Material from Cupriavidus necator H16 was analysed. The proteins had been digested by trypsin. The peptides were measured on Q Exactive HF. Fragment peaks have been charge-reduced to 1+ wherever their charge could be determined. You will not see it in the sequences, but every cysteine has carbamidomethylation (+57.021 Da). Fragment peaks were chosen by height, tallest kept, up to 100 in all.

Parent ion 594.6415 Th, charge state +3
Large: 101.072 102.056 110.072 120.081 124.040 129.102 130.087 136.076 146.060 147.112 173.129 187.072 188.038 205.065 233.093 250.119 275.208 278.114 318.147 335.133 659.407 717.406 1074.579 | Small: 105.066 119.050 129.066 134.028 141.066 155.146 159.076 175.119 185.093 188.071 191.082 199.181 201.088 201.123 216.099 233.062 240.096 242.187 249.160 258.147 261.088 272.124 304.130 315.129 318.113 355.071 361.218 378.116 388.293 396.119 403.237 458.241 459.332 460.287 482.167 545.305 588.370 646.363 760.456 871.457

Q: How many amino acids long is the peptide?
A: 16 residues.

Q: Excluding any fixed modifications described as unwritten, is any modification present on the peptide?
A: Yes. Mods: oxidation on M4.

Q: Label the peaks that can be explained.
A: 136.076: imm(Y), 250.119: a2, 129.102: y1-H2O, 1074.579: y10, 318.147: int GM(ox)L, 147.112: y1, 275.208: y2, 101.072: imm(Q), 102.056: imm(E), 278.114: b2, 130.087: y1-NH3, 335.133: b3, 659.407: y6, 760.456: y7, 588.370: y5, 459.332: y4, 261.088: b2-NH3, 272.124: int AEA, 388.293: y3, 482.167: b4, 318.113: b3-NH3, 315.129: int GEQ

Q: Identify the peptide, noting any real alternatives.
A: NYGM(ox)LIGEQTAEAIKK
Conf.: 99%

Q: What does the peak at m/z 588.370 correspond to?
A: Identity of m/z 588.370: y5 - the last 5 residues (EAIKK), charge 1+.

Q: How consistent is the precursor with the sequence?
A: The deviation from the calculated m/z of 594.6416 is -0.1 ppm.

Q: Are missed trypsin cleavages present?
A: The sequence shows 1: after K15.